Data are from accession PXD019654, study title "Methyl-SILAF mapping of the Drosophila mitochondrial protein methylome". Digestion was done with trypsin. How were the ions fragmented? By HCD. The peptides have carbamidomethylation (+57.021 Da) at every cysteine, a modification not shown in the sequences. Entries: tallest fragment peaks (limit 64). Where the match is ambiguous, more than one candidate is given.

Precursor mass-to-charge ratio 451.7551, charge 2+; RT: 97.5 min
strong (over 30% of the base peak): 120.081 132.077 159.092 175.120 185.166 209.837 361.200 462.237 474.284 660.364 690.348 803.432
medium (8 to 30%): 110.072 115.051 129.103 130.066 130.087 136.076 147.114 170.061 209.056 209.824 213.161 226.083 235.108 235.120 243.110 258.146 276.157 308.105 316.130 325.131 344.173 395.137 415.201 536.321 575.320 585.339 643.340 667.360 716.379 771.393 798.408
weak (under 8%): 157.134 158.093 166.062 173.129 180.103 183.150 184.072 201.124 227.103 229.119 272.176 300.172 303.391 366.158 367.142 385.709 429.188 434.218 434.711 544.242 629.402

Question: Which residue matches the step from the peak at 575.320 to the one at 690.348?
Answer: With a residue mass of 115.027, aspartate (D) matches the gap of 115.028.

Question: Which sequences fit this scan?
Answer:
* VLDIWEK, 99%

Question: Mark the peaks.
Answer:
147.114 y1
276.157 y2
462.237 y3
575.320 y4
690.348 y5
803.432 y6
213.161 b2
129.103 y1-H2O
130.087 y1-NH3
258.146 y2-H2O
185.166 a2
415.201 internal-DIW
544.242 internal-DIWE
159.092 immonium W

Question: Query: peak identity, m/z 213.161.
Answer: Ion: b2. m/z: 213.161. Corresponds to the first 2 residues (VL), charge 1+.